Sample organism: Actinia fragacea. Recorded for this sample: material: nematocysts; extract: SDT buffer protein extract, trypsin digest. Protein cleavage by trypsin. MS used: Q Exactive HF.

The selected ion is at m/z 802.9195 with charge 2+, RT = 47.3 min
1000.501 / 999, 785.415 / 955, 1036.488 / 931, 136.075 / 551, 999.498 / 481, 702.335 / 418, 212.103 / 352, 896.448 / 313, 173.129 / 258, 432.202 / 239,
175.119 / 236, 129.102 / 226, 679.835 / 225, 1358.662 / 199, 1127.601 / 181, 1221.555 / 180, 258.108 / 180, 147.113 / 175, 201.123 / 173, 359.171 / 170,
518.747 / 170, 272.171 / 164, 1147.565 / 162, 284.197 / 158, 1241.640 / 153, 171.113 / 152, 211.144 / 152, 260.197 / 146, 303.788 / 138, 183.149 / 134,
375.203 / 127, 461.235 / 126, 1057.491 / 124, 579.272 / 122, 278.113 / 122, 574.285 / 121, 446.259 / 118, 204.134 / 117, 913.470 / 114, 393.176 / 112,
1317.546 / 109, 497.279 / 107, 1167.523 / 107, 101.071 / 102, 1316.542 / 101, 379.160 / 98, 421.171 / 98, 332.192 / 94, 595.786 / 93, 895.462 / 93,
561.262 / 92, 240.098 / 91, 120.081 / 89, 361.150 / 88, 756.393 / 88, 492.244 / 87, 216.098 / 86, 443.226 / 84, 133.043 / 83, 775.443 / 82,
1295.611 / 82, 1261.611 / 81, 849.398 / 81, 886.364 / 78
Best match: SLYNTLQPNIEQGK (prob. 0.99)
PTMs: none | Calculated mass: 1603.8206 Da | Error: +2.4 ppm | Cleavages seen: 10 of 13 | From protein: Myoferlin-like isoform X1 (LOC116291269, A0A6P8HEV5) | Position in protein: 1717-1730 | Neutral mass: 1603.824 Da
What each peak is:
101.071	immonium Q
129.102	y1-H2O
136.075	immonium Y
147.113	y1
173.129	a2
201.123	b2
204.134	y2
332.192	y3
361.150	internal YNT-H2O
379.160	internal YNT
443.226	y4-H2O
461.235	y4
492.244	internal LYNT
561.262	b5-H2O
579.272	b5
785.415	y7
895.462	y8-H2O
896.448	y8-NH3
913.470	y8
1127.601	y10
1241.640	y11